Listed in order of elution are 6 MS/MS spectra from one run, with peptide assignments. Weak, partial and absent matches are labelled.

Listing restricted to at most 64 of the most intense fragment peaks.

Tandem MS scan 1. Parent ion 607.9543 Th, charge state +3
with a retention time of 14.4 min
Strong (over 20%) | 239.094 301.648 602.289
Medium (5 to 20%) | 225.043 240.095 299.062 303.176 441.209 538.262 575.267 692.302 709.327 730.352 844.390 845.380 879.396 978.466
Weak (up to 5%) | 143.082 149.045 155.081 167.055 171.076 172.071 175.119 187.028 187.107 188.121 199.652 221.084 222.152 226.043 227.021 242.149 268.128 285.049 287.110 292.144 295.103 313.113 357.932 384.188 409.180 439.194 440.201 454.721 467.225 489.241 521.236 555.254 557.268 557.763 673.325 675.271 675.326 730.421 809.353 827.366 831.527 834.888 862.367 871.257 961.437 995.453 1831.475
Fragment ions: 175.12 is y1 +R, 602.29 is y6, 301.65 is y6(2+), 673.33 is y7 +A, 730.35 is y8 +G, 155.08 is b2 +GP, 995.45 is b11, 575.27 is b13(2+) +PG, 441.21 is y10-17(2+)
Hits: {"GPPGESGREGAPGAEGSPGR": "weak"}

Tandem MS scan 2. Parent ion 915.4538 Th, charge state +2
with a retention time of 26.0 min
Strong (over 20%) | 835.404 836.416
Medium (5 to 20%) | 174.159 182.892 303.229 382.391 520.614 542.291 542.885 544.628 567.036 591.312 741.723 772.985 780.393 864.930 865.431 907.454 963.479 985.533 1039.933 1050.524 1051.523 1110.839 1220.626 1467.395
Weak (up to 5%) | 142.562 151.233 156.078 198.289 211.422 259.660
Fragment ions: 542.29 is y6, 963.48 is y11, 1050.52 is y12 +S, 1220.63 is y14 +GI, 836.42 is y19(2+), 864.93 is y20(2+) +G, 780.39 is b9, 865.43 is y20(2+) M+1, 1051.52 is y12 M+1
Hits: {"TGPP[Oxidation]GPSGISGPP[Oxidation]GPP[Oxidation]GPAGK": "very weak"}

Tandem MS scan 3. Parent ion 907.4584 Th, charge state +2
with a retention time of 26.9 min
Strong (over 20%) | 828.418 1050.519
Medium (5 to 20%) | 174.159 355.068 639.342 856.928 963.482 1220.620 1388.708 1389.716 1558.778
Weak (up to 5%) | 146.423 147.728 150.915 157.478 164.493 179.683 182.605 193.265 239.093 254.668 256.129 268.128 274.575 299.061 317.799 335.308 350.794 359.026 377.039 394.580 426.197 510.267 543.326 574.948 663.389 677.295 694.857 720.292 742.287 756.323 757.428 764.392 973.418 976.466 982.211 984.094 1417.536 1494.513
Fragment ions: 639.34 is y7, 963.48 is y11, 1050.52 is y12 +S, 1220.62 is y14 +GI, 1558.78 is y18, 828.42 is y19(2+) +P, 856.93 is y20(2+) +G, 256.13 is b3 +TGP, 764.39 is b9, 268.13 is internal GPP[Oxidation]
Hits: {"TGPPGPSGISGPP[Oxidation]GPP[Oxidation]GPAGK": "very weak"}

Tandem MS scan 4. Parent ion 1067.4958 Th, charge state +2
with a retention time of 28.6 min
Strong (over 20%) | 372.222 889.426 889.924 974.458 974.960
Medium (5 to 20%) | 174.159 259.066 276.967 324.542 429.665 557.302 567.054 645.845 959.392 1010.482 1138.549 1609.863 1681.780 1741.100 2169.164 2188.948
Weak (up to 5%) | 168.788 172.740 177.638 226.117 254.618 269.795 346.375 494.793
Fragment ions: 372.22 is y4, 557.30 is y6 +GQ, 1010.48 is y11, 1138.55 is y13 +AG, 889.43 is y20(2+), 974.46 is y22(2+) +P[Oxidation]G, 226.12 is internal GPA, 974.96 is y22(2+) M+1
Hits: {"GEP[Oxidation]GPP[Oxidation]GPAGFAGPP[Oxidation]GADGQPGAK": "very weak"}

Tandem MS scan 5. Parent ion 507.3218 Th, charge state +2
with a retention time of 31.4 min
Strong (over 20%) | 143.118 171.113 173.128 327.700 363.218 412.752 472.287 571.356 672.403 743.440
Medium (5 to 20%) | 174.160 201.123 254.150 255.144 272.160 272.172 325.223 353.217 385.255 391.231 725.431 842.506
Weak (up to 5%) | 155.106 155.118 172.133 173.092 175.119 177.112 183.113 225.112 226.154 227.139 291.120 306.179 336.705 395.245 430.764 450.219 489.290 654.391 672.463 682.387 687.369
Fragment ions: 175.12 is y1 +R, 272.17 is y2 +P, 385.26 is y3 +L, 472.29 is y4 +S, 255.14 is y2-17, 306.18 is b6-17(2+), 254.15 is internal IAS-18, 272.16 is internal IAS
Hits: {"RVTIASLPR as its M+1 isotope": "strong"}
Formula: C44H81N15O12
Matched intensity: 29%

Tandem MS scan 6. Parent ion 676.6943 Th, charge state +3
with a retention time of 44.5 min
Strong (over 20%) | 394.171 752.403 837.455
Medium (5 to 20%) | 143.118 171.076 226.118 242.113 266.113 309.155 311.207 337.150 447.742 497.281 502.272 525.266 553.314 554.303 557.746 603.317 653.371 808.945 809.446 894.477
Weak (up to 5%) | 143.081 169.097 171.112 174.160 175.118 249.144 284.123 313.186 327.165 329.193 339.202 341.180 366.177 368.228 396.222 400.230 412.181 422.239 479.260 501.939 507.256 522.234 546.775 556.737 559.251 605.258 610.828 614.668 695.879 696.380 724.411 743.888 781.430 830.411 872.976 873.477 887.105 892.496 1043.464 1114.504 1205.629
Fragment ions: -
Hits: no reliable match

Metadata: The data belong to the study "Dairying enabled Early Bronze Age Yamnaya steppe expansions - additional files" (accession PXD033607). The specimen is from Homo sapiens. Ancient human dental calculus from archaeological individuals of the Eurasian steppe was analysed by shotgun proteomics to detect dietary proteins, especially milk proteins, as evidence of dairying. This deposit adds raw data for several individuals plus the extraction blanks processed alongside them. Recorded for this sample: run type: blank. The protease used was trypsin. Fragment spectra were generated by HCD and measured on Q Exactive HF.